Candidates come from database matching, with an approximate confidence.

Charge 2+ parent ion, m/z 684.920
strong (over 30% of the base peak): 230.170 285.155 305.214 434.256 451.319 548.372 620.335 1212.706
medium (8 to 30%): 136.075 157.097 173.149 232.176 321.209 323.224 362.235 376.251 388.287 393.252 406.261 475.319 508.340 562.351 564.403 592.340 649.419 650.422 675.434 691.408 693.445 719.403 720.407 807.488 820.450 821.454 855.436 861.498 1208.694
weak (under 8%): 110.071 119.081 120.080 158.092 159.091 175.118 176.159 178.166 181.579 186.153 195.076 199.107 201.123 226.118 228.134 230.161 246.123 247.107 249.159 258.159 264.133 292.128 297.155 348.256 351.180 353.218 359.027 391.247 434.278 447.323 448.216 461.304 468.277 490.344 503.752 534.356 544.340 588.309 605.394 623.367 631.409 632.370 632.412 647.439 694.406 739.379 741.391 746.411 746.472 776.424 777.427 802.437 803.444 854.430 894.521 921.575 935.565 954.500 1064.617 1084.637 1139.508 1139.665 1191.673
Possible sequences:
- (+304.21)-GLSLADGK(+304.21) (confidence 99%)
PTMs: a TMTpro tag on the N-terminus and a TMTpro tag on K8 | Theoretical neutral mass: 1367.8270 Da | Backbone bonds with an ion: 7 of 7 | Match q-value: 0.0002 | Protein: Collagen alpha-2(XI) chain (Col11a2, Q64739) | Position in protein: 141-148 | Protein's organism: Mus musculus | Neutral mass: 1367.825 Da
Peaks accounted for: 305.214 = intact tag, 362.235 = b(1), 447.323 = a(2), 451.319 = y(1), 475.319 = b(2), 508.340 = y(2), 534.356 = a(3), 544.340 = b(3)-H2O, 562.351 = b(3), 623.367 = y(3), 647.439 = a(4), 675.434 = b(4), 694.406 = y(4), 746.472 = b(5), 807.488 = y(5), 861.498 = b(6), 894.521 = y(6)

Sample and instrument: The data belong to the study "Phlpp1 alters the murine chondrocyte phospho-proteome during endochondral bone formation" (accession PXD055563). The sample derives from Mus musculus. Proteins were digested with trypsin. Recorded on Orbitrap Fusion Lumos.